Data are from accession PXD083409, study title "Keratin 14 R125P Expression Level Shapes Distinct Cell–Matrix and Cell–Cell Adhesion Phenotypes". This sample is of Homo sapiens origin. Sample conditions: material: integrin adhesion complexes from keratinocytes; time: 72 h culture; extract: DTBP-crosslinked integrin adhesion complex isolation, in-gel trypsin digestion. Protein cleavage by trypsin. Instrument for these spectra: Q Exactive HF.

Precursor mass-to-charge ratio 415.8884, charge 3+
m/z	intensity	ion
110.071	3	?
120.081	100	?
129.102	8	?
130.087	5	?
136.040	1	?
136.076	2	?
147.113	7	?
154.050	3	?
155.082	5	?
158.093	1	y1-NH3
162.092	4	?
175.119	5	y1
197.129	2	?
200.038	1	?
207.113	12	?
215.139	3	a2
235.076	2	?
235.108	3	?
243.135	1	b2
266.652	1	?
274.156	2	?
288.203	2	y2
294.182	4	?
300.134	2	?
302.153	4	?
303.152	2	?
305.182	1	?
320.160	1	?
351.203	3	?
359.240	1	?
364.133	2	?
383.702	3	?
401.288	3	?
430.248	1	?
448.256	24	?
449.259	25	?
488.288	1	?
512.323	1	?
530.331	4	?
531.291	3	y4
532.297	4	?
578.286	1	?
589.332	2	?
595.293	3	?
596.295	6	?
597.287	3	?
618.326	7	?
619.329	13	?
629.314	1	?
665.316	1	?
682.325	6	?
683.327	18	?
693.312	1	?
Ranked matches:
1. ELLEVMDQLR | fairly confident, 90%
Elemental formula: C53H92N14O18S
Mass error: -0.1 ppm
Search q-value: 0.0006
From protein: DNA polymerase theta (POLQ, O75417)
Organism: Homo sapiens
Measured neutral mass: 1244.643 Da
Residues whose order the peaks leave open: E1-L2, L3-M6, D7-Q8